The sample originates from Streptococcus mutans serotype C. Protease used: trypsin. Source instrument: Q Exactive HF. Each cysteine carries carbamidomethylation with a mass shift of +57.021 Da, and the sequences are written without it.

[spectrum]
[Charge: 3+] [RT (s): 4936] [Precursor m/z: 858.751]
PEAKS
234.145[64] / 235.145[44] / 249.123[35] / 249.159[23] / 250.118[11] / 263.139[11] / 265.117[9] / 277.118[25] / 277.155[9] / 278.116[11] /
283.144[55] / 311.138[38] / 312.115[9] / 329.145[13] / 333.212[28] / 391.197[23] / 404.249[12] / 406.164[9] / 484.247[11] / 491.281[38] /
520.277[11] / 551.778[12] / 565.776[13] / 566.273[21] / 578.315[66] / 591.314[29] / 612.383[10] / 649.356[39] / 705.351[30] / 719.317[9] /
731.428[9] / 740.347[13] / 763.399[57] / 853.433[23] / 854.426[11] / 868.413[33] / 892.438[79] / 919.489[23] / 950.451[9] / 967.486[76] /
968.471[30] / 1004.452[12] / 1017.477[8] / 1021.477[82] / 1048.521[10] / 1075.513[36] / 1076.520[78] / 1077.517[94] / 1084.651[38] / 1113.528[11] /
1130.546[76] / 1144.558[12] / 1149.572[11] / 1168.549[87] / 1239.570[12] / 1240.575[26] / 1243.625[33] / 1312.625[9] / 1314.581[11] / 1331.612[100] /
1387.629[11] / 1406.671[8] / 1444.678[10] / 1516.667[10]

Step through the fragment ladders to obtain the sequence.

Precursor record: m/z 858.751 | charge 3+ | neutral mass 2573.231 Da.

y ladder as read from the C-terminus, with water plus a proton (19.018) as the base:
y2 234.145: +215.127 = a gap consistent with K + S
y3 333.212: +99.067 = V
y4 404.249: +71.037 = A
y5 491.281: +87.032 = S
y6 578.315: +87.034 = S
y7 649.356: +71.041 = A
y8 763.399: +114.043 = N
y9 892.438: +129.039 = E
y10 1021.477: +129.039 = E
y11 1168.549: +147.072 = F
y12 1331.612: +163.063 = Y
y13 1444.678: +113.066 = L/I
MH+ - last y ion: 1129.56 = an unassigned stretch

b series, read from the N-terminus, beginning at a proton (1.007):
b2 263.139: +262.132 = a gap consistent with V + Y
b4 520.277: +257.138 = a gap consistent with E + K, or R + T
b6 740.347: +220.070 = a gap consistent with G + Y
b7 853.433: +113.086 = L/I
b8 967.486: +114.053 = N
b9 1130.546: +163.060 = Y
b10 1243.625: +113.079 = L/I
b11 1406.671: +163.046 = Y

These steps get as far as {262.132}{257.138}{220.070}LNYLYFEENASSAV{215.127}, leaving the gaps open. L = Leu or Ile.

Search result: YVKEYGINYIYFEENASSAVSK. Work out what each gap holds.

- YV: calculated 262.132, observed 262.132
- KE: calculated 257.138, observed 257.138
- YG: calculated 220.085, observed 220.070
- SK: calculated 215.127, observed 215.127
The whole peptide comes to 2573.233 Da, against 2573.231 measured.

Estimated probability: 0.99
Labelled peaks: y2 (234.145); y3 (333.212); y4 (404.249); y5 (491.281); y6 (578.315); y7 (649.356); y8 (763.399); y9 (892.438); y10 (1021.477); y11 (1168.549); y12 (1331.612); y13 (1444.678); b2 (263.139); b4 (520.277); b6 (740.347); b7 (853.433); b8 (967.486); b8^2 (484.247); b9 (1130.546); b9^2 (565.776); b10 (1243.625); b11 (1406.671); y10-NH3 (1004.452); y12-NH3 (1314.581); b8-NH3 (950.451); b9-NH3 (1113.528); a2 (235.145); internal-FE-CO (249.123); internal-YI-CO (249.159); internal-FE (277.118); internal-YI (277.155); internal-YF-CO (283.144); internal-YF (311.138); internal-INY (391.197)